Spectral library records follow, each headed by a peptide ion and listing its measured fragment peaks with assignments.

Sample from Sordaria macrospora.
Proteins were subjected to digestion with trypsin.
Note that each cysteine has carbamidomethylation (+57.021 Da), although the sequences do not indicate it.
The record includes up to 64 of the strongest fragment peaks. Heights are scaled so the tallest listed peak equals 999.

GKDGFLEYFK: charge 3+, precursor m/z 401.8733
84.0444 102 E-H2O immonium
84.0814 564 K-NH3 immonium
86.0969 999 L/I immonium
102.0555 208 E immonium
120.0810 697 F immonium
129.1023 448 y1-H2O
130.0864 220 y1-NH3
136.0756 202 Y immonium
147.1128 499 y1
169.0965 15 b2-NH3
173.0562 19 int(DG)
177.1030 27
186.1236 115 b2
196.7698 43
215.1387 73 int(LE-CO)
231.1490 56
239.1264 432
243.1339 91 int(LE)
247.1076 77
264.1523 21
264.6448 22
265.1185 151 int(EY-CO)
271.1440 35
273.1572 309 a3
275.1014 63 int(EY-H2O)
276.1706 80 y2-H2O
277.1558 17 y2-NH3
283.1437 222 b3-H2O
287.1554 60
288.1705 32
292.1287 19
293.1131 172 int(EY)
294.1810 574 y2
295.6685 372
301.1500 137 b3
301.8359 21
311.1378 45 int(YF)
320.1237 142 int(DGF)
329.1461 22
358.1717 56 b4
377.1458 39
406.1971 17 int(LEY)
430.2086 27
431.1918 15
433.2124 19
440.1865 23
448.2190 60 int(KDGF)
457.2443 490 y3
458.1987 42
459.2316 71
460.2178 20
470.2022 64
476.2139 85
477.2470 160 a5
487.2312 105 b5-H2O
505.2404 350 b5
568.2771 470 y4-H2O
586.2877 697 y4
590.3252 22 a6
600.3183 17 b6-H2O
618.3262 81 b6
663.3524 18
699.3718 160 y5
905.3759 16
Conf.: 99%

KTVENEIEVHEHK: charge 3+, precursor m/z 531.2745
110.0705 327 H immonium
126.3933 33
126.4106 42
126.4335 31
129.1025 999 y1-H2O
130.0862 172 y1-NH3
147.1129 235 y1
151.0867 41
156.0771 51
173.1289 356 int(TV-CO)
185.1278 46
195.1132 40
201.1230 195 int(TV)
212.1392 53 b2-H2O
213.1224 50 b2-NH3
226.0822 42 int(EN-H2O)
229.1179 50 int(VE)
244.0924 141 int(EN)
248.1495 30
249.0979 47 int(HE-H2O)
266.1619 205 y2-H2O
267.1066 154 int(HE)
275.6466 34
284.1713 316 y2
301.8391 75
343.1633 35 int(VEN)
366.1755 107 int(EVH)
373.1340 58 int(ENE)
386.1553 64
395.2048 128 y3-H2O
413.2140 120 y3
458.2627 53 b4
472.2025 79 int(VENE)
495.2194 107 int(EVHE)
521.2462 47
550.2740 359 y4
555.2780 190 b5-NH3
567.7810 31 y9++
572.2998 97 b5
573.2493 31
608.3083 45
614.2702 43
631.3282 88 y5-H2O
632.2863 142
649.3435 311 y5
683.3420 80 b6-H2O
684.3180 186 b6-NH3
701.3468 500 b6
732.3523 90 y12++
742.3579 46
760.3770 247 y6-H2O
778.3820 612 y6
814.4342 64 b7
891.4621 226 y7
892.4139 41
943.4745 99 b8
1002.4902 33 y8-H2O
1020.5177 59 y8
1042.5349 90 b9
1052.5088 32
1134.5560 59 y9
1135.5276 47
1245.5782 53 y10-H2O
1263.5731 166
Conf.: 99%

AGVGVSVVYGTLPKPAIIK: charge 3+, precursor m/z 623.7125
129.0634 42 b2
129.1024 373 y1-H2O
130.0865 111 y1-NH3
136.0759 148 Y immonium
147.1126 177 y1
157.0975 112 int(GV)
159.1125 137 int(VS-CO)
183.1127 202
187.1073 276 int(VS)
201.1228 81
211.1437 44 int(LP)
214.1187 48 int(GVG)
226.1181 77 int(GVS-H2O)
226.1542 103 int(PK)
228.1346 120 b3
229.1181 62
235.1438 42
240.1343 51
244.0927 38
244.1278 106 int(GVS)
257.1608 92 a4
260.1968 122 y2
268.1659 117 int(VSV-H2O)
282.1808 143 int(PAI)
285.1562 328 b4
286.1760 217 int(VSV)
297.1914 53 int(KPA)
325.1866 276
339.2022 40
343.1968 163 int(VGVS)
356.2274 200 a5
384.2231 47 b5
407.1832 38
477.1622 112
507.3311 162 int(PKPAI)
541.3702 326 y5
559.7027 140
583.2638 49
584.2698 71
600.8729 243 y11++
601.7360 90
614.7434 92
620.4152 177 int(PKPAII)
650.4062 214 y12++
689.3635 46
699.9346 48 y13++
702.3921 38
743.4591 255 y14++
743.9512 90
766.5172 999 y7
798.4158 42
813.3510 39
821.5042 175 y16++
862.4110 43
879.6023 145 y8
941.5421 61
980.6425 125 y9
1032.6353 50
1037.6713 887 y10
1040.6145 46
1054.6115 44
1182.6899 59
1200.7330 948 y11
1299.7982 346 y12
Conf.: 99%